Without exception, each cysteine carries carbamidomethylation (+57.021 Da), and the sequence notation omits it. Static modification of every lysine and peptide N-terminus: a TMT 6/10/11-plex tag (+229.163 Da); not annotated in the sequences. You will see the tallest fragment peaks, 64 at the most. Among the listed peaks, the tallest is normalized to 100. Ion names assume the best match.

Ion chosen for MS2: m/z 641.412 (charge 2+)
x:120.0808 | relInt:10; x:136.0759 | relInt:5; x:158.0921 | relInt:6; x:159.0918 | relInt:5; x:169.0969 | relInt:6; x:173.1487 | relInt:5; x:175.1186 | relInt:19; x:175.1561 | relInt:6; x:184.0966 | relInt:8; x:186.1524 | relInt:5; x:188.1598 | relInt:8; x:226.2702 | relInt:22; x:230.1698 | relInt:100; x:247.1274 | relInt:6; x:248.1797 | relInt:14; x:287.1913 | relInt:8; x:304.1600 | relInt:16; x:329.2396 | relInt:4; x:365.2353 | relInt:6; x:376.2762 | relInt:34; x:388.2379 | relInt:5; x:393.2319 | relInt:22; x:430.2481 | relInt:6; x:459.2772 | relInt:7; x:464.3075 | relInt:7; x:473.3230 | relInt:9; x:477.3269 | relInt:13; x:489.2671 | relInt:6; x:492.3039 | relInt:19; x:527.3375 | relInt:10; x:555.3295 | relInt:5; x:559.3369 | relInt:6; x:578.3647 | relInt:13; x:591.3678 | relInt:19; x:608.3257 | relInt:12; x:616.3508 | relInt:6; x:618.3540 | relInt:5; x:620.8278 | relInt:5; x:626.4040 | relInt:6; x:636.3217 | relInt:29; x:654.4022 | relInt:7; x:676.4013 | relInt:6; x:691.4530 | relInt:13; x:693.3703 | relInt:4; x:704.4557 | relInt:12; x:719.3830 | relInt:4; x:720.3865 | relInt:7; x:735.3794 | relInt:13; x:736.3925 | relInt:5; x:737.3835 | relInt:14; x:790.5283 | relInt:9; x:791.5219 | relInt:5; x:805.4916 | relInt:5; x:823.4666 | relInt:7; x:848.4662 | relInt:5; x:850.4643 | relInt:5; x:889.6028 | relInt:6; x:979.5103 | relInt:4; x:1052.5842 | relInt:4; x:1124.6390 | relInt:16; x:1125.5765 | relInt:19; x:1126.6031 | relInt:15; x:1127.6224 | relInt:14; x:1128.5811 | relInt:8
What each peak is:
whole tag 230.1698
y1 376.2762
b1 393.2319
b2 492.3039
b3 591.3678
y2 477.3269
y3 578.3647
y4 691.4530
b4 704.4557
y5 790.5283
a2 464.3075
y6 889.6028
a1 365.2353
immonium Y 136.0759
b5 805.4916
Suggested sequence: YVVLTTK
Estimated confidence: 99%
PTMs: only the fixed ones
Molecular formula: C55[13C]8H106N10[15N]2O15
Calculated monoisotopic mass: 1280.8110 Da
Intensity explained: 40%
Bonds covered: 6 of 6
Protein: Tissue alpha-L-fucosidase (FUCA1, P04066)
Residues: 131-137
Protein's organism: Homo sapiens
Precursor neutral mass: 1280.809 Da
Order taken from the database: none

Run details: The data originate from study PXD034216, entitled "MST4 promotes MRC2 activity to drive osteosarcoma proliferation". Sample from Homo sapiens. Sample details: strain: SaOS-2; material: osteosarcoma cells; tmt mix: MST4 overexpression and empty vector control, three replicates each. Proteins were subjected to digestion with trypsin. Fragment spectra were generated by HCD and measured on Orbitrap Fusion.